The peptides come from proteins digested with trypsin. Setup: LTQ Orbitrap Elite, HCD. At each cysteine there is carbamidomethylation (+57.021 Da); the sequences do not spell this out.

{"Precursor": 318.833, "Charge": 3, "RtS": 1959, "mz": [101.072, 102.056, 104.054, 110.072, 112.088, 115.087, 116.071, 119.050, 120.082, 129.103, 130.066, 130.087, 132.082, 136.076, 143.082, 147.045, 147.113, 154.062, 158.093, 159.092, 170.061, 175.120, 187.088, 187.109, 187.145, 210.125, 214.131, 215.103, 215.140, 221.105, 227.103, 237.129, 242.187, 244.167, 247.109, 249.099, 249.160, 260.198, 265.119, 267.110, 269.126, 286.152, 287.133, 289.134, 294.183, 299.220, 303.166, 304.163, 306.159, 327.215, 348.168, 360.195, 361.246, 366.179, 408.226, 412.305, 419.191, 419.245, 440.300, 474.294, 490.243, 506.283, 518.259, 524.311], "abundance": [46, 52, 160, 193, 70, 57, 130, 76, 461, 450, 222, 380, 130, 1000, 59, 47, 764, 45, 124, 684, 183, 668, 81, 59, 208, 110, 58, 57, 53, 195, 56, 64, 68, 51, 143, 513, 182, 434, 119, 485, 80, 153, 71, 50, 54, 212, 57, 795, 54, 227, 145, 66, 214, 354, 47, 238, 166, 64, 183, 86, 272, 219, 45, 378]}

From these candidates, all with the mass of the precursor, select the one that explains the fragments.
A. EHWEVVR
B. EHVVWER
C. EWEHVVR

Answer: B
The b and y ions that match come to 2 for A, 5 for B and 1 for C.

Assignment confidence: 0.95
Annotation: 175.120: y_1 | 304.163: y_2 | 490.243: y_3 | 267.110: b_2 | 366.179: b_3 | 158.093: y_1-17 | 286.152: y_2-18 | 287.133: y_2-17 | 249.099: b_2-18 | 348.168: b_3-18 | 102.056: a_1 | 110.072: H immonium | 112.088: R-17 immonium | 159.092: W immonium